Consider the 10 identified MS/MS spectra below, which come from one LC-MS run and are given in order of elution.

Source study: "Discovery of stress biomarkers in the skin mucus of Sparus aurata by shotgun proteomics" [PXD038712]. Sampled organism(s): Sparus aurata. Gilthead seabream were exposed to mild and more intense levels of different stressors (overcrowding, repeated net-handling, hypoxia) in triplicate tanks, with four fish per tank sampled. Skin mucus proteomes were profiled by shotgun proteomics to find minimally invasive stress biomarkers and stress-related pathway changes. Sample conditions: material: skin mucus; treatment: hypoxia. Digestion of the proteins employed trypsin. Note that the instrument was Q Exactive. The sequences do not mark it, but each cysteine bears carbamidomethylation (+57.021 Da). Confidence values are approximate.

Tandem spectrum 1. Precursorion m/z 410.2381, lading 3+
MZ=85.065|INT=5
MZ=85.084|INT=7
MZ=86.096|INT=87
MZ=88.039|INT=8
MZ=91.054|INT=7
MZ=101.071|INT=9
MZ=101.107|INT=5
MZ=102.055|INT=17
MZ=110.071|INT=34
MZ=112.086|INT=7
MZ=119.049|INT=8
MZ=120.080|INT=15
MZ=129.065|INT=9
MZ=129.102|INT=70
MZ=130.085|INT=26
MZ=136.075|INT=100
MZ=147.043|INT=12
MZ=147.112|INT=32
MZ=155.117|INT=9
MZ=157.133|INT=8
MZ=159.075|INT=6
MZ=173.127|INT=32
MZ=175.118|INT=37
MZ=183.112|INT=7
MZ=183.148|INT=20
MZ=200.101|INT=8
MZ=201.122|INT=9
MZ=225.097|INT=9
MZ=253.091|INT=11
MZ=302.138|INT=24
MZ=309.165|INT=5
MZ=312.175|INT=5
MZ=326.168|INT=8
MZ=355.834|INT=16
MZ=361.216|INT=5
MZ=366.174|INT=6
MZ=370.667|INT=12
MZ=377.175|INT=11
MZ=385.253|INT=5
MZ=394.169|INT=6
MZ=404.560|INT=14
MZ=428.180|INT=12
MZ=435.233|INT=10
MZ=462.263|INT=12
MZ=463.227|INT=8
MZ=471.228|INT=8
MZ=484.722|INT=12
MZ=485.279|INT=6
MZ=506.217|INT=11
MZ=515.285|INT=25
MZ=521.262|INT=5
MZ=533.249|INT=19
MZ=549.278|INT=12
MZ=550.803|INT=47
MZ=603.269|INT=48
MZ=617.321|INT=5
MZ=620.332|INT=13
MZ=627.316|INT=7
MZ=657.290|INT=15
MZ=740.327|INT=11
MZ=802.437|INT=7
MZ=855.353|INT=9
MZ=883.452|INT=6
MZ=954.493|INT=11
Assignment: KAGAVIREAGEK
Reliability: 0.90
Modified residues: none
Precursor mass error: -0.9 ppm
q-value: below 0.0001
Taxon: Sparus aurata
Order not fixed by the main ion series: G3-V5, I6-R7, E8-E11
Interpreted peaks:
* 86.096 = imm. L/I
* 101.107 = a1
* 102.055 = imm. E
* 112.086 = imm. R-NH3
* 120.080 = b3-H2O(2+)
* 129.102 = y1-H2O
* 130.085 = y1-NH3
* 147.112 = y1
* 183.112 = b2-NH3
* 200.101 = internal AGA
* 404.560 = prec-NH3(3+)
* 515.285 = y10(2+)
* 533.249 = y5
* 550.803 = y11(2+)
* 802.437 = y7
Likely interfering peptide: YPIDHPESDR/3 at m/z 410.19, with y1 175.118, y3 377.175, y4 506.217, y5 603.269, y6 740.327, y7 855.353

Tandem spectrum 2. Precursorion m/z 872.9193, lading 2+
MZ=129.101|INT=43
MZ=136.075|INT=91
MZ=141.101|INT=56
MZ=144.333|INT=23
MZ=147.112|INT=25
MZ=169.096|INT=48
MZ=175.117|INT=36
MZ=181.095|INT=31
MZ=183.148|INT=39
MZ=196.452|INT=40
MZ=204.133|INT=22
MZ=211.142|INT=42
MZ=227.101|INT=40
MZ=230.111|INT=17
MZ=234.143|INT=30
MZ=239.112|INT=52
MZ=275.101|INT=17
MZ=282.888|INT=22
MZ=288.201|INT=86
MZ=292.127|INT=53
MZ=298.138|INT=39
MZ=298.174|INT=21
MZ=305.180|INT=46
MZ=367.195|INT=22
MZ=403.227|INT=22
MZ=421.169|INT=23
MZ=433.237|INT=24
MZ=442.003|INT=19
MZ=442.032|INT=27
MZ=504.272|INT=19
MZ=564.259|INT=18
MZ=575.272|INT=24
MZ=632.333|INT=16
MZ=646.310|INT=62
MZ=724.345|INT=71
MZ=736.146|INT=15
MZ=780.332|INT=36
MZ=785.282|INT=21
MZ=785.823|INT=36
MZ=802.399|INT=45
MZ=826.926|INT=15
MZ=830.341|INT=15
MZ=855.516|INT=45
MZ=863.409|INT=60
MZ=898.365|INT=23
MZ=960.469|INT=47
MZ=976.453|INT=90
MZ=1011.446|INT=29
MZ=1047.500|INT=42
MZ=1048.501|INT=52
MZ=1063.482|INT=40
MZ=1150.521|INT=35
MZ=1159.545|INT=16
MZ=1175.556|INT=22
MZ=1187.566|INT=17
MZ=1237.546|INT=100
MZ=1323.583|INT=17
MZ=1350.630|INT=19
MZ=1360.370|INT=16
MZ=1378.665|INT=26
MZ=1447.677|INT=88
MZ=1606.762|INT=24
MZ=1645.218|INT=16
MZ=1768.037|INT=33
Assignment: APEPLSSSPVSESNESK
Reliability: 0.99
Modified residues: none
Precursor mass error: +4.4 ppm
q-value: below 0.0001
Taxon: Sparus aurata
Order not fixed by the main ion series: A1-P2, P9-V10, S11-E12, S13-E15
Interpreted peaks:
* 129.101 = y1-H2O
* 141.101 = a2
* 147.112 = y1
* 169.096 = b2
* 234.143 = y2
* 298.138 = b3
* 298.174 = internal PLS
* 564.259 = y5
* 724.345 = y14(2+)
* 780.332 = y7
* 976.453 = y9
* 1063.482 = y10
* 1150.521 = y11
* 1237.546 = y12
* 1350.630 = y13
* 1447.677 = y14
Likely interfering peptide: YQEM(ox)QSSAGVAGDDLR/2 at m/z 871.89, with y1 175.117, y2 288.201, b2 292.127, y3 403.227, b3 421.169, y5 575.272, y6 646.310, y8 802.399, y10 960.469, y11 1047.500, y12 1175.556

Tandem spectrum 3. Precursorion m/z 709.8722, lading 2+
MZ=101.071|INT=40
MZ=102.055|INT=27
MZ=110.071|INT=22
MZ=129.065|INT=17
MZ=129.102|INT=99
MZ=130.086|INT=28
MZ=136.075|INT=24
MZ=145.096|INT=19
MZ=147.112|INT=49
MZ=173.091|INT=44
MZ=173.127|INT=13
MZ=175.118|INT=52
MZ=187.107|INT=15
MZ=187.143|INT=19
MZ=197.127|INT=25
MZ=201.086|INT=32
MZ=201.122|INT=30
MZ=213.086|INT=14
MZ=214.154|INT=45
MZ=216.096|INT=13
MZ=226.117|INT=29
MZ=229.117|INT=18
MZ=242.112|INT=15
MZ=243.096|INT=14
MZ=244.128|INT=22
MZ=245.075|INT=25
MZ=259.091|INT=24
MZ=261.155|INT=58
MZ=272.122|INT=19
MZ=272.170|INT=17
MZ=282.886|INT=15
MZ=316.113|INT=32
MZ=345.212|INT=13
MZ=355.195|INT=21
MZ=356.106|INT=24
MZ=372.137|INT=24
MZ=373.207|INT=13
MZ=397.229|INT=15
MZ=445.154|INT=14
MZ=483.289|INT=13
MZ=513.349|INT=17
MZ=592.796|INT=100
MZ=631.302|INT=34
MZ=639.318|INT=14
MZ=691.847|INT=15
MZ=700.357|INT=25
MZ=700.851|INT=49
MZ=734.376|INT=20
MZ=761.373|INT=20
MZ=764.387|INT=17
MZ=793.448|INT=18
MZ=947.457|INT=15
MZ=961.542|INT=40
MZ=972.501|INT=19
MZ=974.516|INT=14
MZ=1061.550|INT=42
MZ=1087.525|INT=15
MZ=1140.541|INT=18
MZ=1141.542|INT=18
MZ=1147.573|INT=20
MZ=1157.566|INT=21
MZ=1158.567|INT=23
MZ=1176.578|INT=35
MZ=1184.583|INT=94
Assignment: TAVTVSVTEASPEK
Reliability: 0.90
Modified residues: none
Precursor mass error: -0.1 ppm
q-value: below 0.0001
Taxon: Sparus aurata
Order not fixed by the main ion series: T1-A2, S6-V7, T8-E13
Interpreted peaks:
* 102.055 = imm. E
* 129.102 = y1-H2O
* 130.086 = y1-NH3
* 145.096 = a2
* 147.112 = y1
* 173.091 = b2
* 345.212 = a4
* 355.195 = b4-H2O
* 373.207 = b4
* 700.851 = prec-H2O(2+)
* 761.373 = y7
* 947.457 = y9
* 1147.573 = y11

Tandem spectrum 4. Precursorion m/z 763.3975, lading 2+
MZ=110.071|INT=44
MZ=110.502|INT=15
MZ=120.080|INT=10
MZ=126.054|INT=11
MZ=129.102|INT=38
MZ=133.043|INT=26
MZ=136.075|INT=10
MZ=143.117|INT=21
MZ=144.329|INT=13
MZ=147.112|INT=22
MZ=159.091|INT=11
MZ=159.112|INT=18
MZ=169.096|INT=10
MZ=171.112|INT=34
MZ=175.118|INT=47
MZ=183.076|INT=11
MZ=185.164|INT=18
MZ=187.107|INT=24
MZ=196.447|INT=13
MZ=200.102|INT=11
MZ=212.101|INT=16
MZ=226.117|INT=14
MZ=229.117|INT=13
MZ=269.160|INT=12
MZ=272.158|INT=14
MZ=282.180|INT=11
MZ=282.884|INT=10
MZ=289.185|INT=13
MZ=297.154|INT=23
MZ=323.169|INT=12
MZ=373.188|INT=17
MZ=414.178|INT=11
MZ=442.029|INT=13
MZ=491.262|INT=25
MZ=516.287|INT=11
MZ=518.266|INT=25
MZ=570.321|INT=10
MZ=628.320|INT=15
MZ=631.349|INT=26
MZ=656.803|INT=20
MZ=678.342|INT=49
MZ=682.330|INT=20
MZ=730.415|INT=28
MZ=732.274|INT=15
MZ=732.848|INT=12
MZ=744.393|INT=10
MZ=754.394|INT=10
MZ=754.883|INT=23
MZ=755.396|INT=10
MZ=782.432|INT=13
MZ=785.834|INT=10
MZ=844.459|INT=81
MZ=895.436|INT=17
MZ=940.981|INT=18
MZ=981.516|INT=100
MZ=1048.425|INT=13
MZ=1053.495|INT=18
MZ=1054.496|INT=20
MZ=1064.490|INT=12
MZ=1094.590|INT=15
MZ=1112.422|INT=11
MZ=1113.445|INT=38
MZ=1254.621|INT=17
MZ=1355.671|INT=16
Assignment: AVTCIHNVLSQQR
Reliability: 0.99
Modified residues: only the fixed ones
Precursor mass error: -1.7 ppm
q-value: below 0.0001
Taxon: Sparus aurata
Order not fixed by the main ion series: A1-V2, S10-Q12
Interpreted peaks:
* 110.071 = imm. H
* 133.043 = imm. C(cam)
* 143.117 = a2
* 171.112 = b2
* 175.118 = y1
* 272.158 = b3
* 414.178 = b4-H2O
* 491.262 = y8(2+)
* 518.266 = y4
* 631.349 = y5
* 678.342 = y11(2+)
* 682.330 = b6
* 730.415 = y6
* 754.394 = prec-H2O(2+)
* 754.883 = prec-NH3(2+)
* 844.459 = y7
* 895.436 = b8
* 981.516 = y8
* 1094.590 = y9
* 1254.621 = y10
* 1355.671 = y11

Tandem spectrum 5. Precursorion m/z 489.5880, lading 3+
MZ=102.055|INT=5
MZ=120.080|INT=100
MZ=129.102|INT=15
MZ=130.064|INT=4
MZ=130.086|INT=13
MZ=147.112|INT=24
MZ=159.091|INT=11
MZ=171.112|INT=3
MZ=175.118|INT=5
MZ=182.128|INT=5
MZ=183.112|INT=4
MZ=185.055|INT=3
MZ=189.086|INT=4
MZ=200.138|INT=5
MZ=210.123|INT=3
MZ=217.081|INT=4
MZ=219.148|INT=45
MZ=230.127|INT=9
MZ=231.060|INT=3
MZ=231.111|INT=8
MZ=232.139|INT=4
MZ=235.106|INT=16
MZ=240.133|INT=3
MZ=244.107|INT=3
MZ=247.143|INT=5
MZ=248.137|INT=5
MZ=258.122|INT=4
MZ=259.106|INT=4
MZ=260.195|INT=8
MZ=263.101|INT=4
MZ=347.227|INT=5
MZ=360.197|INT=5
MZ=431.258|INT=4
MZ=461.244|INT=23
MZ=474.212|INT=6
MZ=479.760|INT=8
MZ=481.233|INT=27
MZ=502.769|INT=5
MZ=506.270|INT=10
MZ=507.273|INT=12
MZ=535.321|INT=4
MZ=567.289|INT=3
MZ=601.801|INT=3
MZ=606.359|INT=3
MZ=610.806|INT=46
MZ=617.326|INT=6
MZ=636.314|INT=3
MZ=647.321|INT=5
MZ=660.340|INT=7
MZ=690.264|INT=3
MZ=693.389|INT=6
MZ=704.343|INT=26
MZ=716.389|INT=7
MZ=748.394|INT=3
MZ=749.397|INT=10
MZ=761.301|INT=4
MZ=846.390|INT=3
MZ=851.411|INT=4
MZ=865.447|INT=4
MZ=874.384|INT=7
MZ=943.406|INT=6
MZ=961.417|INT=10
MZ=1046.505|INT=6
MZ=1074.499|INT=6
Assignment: FVSESDRDALSLK
Reliability: 0.99
Modified residues: none
Precursor mass error: +0.6 ppm
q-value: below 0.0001
Taxon: Sparus aurata
Order not fixed by the main ion series: S5-L10
Interpreted peaks:
* 102.055 = imm. E
* 120.080 = imm. F
* 129.102 = y1-H2O
* 130.086 = y1-NH3
* 147.112 = y1
* 189.086 = internal SE-CO
* 217.081 = internal SE
* 219.148 = a2
* 247.143 = b2
* 260.195 = y2
* 347.227 = y3
* 502.769 = y9(2+)
* 567.289 = y10(2+)
* 601.801 = y11-H2O(2+)
* 610.806 = y11(2+)
* 660.340 = y12(2+)

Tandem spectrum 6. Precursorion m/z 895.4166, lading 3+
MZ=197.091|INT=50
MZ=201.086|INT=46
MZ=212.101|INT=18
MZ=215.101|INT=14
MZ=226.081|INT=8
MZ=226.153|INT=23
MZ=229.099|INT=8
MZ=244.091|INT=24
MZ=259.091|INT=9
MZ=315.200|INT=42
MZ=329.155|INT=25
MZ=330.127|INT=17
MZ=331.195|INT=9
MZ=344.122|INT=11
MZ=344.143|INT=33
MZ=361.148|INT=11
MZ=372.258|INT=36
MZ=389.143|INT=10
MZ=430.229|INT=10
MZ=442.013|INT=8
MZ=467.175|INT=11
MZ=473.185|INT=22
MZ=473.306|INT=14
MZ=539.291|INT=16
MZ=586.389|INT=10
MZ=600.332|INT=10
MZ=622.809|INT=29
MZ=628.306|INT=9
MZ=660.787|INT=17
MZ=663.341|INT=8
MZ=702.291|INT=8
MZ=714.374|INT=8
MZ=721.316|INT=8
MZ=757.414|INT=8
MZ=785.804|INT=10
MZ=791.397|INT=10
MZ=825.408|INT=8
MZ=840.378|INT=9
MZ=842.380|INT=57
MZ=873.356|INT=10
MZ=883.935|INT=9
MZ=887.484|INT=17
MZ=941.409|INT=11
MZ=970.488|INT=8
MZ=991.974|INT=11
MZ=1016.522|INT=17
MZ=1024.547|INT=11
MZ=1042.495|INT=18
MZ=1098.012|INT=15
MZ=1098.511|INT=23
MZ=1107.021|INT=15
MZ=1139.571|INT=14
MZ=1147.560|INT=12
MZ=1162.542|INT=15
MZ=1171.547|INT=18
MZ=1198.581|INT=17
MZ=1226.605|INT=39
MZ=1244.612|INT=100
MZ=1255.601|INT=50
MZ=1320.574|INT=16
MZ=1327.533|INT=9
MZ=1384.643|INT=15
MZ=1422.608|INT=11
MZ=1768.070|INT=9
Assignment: (ac)-TAEEQTSEGQHSIPMEGEDITPKK
Reliability: 0.99
Modified residues: acetylation on the N-terminus
Precursor mass error: -0.1 ppm
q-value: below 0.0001
Taxon: Sparus aurata
Order not fixed by the main ion series: T1-A2, S7-E8, G9-Q10, H11-S12, G17-D19, P22-K24
Interpreted peaks:
* 197.091 = b2-H2O
* 201.086 = internal AE
* 215.101 = b2
* 226.153 = internal PK
* 229.099 = internal PM
* 259.091 = internal EE
* 330.127 = internal AEE
* 344.143 = b3
* 372.258 = y3
* 473.185 = b4
* 473.306 = y4
* 586.389 = y5
* 622.809 = y11(2+)
* 702.291 = b6
* 791.397 = y14(2+)
* 883.935 = y16(2+)
* 887.484 = y8
* 991.974 = y18(2+)
* 1016.522 = y9
* 1042.495 = y19(2+)
* 1098.012 = y20-NH3(2+)
* 1098.511 = y20-NH3(2+) M+1
* 1147.560 = y10
* 1162.542 = y21-NH3(2+)
* 1226.605 = y11-H2O
* 1244.612 = y11
* 1327.533 = b12
* 1422.608 = b13-H2O

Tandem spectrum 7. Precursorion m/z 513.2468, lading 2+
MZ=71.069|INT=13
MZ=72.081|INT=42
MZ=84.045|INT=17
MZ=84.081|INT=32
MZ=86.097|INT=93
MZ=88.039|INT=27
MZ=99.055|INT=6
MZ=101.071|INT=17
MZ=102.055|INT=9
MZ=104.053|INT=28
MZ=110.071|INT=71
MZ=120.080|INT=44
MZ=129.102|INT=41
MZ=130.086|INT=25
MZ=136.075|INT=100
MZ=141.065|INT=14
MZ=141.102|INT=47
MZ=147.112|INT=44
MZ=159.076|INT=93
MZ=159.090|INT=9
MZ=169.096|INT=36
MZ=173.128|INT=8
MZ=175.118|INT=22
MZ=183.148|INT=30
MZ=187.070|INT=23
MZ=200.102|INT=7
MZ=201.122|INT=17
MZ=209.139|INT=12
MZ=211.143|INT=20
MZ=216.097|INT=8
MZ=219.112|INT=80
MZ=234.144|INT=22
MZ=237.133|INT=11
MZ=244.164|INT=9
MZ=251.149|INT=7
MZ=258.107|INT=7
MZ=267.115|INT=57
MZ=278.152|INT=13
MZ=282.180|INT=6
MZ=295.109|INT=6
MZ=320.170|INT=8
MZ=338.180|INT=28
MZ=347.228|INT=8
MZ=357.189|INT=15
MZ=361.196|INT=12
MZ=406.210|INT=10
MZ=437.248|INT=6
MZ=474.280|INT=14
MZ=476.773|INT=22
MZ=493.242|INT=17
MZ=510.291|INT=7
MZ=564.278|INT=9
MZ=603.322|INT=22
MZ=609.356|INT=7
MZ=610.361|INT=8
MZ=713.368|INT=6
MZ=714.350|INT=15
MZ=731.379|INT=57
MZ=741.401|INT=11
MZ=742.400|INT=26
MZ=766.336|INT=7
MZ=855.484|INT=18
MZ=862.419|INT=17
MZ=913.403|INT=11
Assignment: YMQELWR
Reliability: 0.99
Modified residues: none
Precursor mass error: -1.0 ppm
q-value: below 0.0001
Taxon: Sparus aurata
Order not fixed by the main ion series: none
Interpreted peaks:
* 84.045 = imm. E-H2O
* 86.097 = imm. L/I
* 101.071 = imm. Q
* 102.055 = imm. E
* 104.053 = imm. M
* 136.075 = imm. Y
* 159.090 = imm. W
* 175.118 = y1
* 267.115 = a2
* 295.109 = b2
* 357.189 = y5-H2O(2+)
* 361.196 = y2
* 474.280 = y3
* 603.322 = y4
* 713.368 = y5-H2O
* 714.350 = y5-NH3
* 731.379 = y5
* 862.419 = y6

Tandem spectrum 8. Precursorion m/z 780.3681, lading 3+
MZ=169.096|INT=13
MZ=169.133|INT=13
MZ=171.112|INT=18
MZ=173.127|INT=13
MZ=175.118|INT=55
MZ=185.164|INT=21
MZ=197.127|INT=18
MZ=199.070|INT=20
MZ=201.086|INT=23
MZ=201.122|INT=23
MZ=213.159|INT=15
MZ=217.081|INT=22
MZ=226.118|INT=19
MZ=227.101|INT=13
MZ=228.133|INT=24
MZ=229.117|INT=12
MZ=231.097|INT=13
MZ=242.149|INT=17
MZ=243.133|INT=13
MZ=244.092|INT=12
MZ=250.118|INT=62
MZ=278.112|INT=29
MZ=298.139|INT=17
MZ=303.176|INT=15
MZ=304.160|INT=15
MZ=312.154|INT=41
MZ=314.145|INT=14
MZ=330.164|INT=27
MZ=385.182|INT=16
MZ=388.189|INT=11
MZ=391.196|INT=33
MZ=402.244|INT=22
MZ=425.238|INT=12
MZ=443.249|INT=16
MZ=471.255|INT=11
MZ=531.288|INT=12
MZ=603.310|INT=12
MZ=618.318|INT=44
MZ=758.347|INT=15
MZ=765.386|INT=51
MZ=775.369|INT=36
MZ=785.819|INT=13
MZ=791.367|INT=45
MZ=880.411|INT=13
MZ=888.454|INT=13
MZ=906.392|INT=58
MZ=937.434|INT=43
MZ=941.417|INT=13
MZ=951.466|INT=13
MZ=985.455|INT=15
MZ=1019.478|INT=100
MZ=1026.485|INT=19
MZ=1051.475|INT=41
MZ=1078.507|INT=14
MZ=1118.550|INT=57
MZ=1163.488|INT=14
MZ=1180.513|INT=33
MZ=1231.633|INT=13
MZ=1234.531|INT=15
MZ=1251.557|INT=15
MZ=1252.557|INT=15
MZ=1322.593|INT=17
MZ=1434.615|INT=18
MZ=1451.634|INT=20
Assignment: NYIAQNAIEAAENGDFSEVQR
Reliability: 0.99
Modified residues: none
Precursor mass error: -0.0 ppm
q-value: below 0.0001
Taxon: Sparus aurata
Order not fixed by the main ion series: N1-Y2, A4-A7
Interpreted peaks:
* 175.118 = y1
* 199.070 = internal SE-H2O
* 201.086 = internal EA
* 201.122 = internal EV-CO
* 217.081 = internal SE
* 228.133 = internal VQ
* 229.117 = internal EV
* 243.133 = internal IE
* 244.092 = internal EN
* 250.118 = a2
* 278.112 = b2
* 303.176 = y2
* 314.145 = internal AQN
* 385.182 = internal AQNA
* 391.196 = b3
* 402.244 = y3
* 531.288 = y4
* 618.318 = y5
* 758.347 = b7-NH3
* 765.386 = y6
* 775.369 = b7
* 880.411 = y7
* 888.454 = b8
* 937.434 = y8
* 1051.475 = y9
* 1163.488 = y10-NH3
* 1180.513 = y10
* 1234.531 = y11-NH3
* 1251.557 = y11
* 1252.557 = y11 M+1
* 1322.593 = y12
* 1434.615 = y13-NH3
* 1451.634 = y13

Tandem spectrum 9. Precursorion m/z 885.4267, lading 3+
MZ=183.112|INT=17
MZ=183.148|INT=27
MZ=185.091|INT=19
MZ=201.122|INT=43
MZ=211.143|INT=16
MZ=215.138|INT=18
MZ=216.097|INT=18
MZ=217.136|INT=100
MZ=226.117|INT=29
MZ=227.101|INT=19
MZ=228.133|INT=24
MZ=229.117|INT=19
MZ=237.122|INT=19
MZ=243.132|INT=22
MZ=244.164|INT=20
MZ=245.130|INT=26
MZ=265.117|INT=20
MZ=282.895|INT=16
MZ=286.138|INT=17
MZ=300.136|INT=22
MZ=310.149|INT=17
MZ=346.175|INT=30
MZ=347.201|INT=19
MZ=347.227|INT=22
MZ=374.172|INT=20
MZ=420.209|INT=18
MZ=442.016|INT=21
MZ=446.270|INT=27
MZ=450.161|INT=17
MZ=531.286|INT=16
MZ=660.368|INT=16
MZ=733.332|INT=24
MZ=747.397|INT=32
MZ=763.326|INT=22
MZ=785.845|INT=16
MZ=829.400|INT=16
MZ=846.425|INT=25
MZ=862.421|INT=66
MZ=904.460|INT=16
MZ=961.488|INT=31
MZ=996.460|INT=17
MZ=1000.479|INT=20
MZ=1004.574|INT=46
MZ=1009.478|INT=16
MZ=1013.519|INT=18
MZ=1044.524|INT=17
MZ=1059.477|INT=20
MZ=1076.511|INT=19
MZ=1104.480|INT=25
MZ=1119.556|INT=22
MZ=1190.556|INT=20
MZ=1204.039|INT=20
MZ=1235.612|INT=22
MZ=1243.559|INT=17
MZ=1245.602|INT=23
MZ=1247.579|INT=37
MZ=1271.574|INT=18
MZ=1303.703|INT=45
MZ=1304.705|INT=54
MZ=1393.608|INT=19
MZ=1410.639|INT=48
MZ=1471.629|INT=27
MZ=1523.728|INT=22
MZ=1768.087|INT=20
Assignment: ASPSSTEFNPLIYGNDVDSVDVATR
Reliability: 0.90
Modified residues: none
Precursor mass error: +2.8 ppm
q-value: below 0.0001
Taxon: Sparus aurata
Order not fixed by the main ion series: A1-L11, V20-D21, A23-R25
Interpreted peaks:
* 228.133 = a3
* 286.138 = internal DVA
* 347.201 = y3
* 446.270 = y4
* 450.161 = internal YGND
* 660.368 = y6
* 747.397 = y7
* 862.421 = y8
* 961.488 = y9
* 1076.511 = y10
* 1190.556 = y11
* 1247.579 = y12
* 1393.608 = y13-NH3
* 1410.639 = y13
* 1523.728 = y14

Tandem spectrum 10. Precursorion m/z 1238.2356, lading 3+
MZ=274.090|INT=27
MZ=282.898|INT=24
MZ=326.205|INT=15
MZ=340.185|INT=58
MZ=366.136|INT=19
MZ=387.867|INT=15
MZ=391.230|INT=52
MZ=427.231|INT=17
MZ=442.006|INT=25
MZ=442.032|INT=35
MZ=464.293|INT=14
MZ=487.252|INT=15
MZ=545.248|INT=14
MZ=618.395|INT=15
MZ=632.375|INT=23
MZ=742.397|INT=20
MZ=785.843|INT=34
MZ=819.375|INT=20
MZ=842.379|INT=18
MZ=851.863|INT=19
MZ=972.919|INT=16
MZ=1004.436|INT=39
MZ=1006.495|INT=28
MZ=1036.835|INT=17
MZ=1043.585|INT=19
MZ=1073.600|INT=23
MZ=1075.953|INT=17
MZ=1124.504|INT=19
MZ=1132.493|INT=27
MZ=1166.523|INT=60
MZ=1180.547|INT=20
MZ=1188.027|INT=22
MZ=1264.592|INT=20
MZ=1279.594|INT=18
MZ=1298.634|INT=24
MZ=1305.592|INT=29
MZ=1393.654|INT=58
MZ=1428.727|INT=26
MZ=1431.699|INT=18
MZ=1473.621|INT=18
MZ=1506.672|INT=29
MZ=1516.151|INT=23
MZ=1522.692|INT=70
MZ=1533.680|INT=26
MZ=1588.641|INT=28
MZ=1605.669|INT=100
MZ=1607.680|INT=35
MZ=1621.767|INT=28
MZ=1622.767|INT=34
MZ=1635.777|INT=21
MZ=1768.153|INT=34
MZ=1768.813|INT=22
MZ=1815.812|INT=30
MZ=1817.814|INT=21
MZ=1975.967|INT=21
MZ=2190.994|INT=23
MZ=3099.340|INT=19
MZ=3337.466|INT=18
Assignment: IEANEFHYQEQTDPIEFVENICENMQLFPK
Reliability: 0.90
Modified residues: only the fixed ones
Precursor mass error: -0.3 ppm
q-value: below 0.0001
Taxon: Sparus aurata
Order not fixed by the main ion series: I1-Y8, E10-D13, E23-M25, Q26-L27, F28-K30
Interpreted peaks:
* 340.185 = internal PIE
* 391.230 = y3
* 487.252 = internal PIEF
* 632.375 = y5
* 851.863 = b14(2+)
* 972.919 = b16(2+)
* 1004.436 = b8
* 1006.495 = y8
* 1132.493 = b9
* 1166.523 = y9
* 1279.594 = y10
* 1393.654 = y11
* 1473.621 = b12-NH3
* 1522.692 = y12
* 1588.641 = b13-NH3
* 1605.669 = b13
* 1621.767 = y13
* 1622.767 = y13 M+1
* 1768.813 = y14
* 1815.812 = b15
* 2190.994 = b18